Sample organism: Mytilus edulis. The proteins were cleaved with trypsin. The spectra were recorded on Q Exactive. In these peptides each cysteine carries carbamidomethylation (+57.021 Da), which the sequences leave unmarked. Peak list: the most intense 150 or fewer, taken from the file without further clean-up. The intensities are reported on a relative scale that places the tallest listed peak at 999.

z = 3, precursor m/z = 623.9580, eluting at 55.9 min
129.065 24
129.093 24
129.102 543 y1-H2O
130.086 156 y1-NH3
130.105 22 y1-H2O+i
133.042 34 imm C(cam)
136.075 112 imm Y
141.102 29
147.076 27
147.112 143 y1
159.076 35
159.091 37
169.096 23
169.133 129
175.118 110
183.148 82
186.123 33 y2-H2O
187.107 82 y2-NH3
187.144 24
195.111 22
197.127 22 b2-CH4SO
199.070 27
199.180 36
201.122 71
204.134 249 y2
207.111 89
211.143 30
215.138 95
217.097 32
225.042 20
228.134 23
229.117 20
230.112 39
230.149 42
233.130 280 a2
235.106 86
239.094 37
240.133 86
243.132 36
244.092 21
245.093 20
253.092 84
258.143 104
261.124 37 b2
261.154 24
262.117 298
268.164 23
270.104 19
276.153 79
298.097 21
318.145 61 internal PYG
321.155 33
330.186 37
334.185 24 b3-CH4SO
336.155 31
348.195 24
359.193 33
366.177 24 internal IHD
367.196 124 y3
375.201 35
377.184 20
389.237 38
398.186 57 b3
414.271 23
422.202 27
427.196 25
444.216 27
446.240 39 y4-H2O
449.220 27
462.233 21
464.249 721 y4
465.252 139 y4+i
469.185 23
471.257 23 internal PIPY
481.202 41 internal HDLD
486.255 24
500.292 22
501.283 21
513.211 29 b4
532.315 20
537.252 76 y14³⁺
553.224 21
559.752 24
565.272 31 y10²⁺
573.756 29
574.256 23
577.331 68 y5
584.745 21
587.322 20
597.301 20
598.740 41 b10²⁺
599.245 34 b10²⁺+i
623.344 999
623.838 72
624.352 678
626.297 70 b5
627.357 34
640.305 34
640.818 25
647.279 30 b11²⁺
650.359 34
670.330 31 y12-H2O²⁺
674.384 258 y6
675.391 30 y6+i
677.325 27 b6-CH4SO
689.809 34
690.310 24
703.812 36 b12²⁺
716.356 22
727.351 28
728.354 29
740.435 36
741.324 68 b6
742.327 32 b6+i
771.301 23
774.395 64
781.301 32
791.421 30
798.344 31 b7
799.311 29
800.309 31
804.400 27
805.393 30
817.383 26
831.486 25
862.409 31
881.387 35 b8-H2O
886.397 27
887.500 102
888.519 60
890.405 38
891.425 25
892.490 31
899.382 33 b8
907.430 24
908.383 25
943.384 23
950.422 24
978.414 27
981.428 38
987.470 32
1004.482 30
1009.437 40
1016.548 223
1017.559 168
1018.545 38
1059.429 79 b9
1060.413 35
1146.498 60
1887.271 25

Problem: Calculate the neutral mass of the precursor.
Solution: Result 1868.852 Da; calc: (m/z − 1.00728) × 3.

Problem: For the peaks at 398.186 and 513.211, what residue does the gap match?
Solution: The two peaks differ by 115.025; this matches aspartate (D), residue mass 115.027.

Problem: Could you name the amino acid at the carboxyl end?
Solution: K, lysine.

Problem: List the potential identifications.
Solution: M(+15.99)IHDLDGTCHPIPYGK
Estimated probability: 99%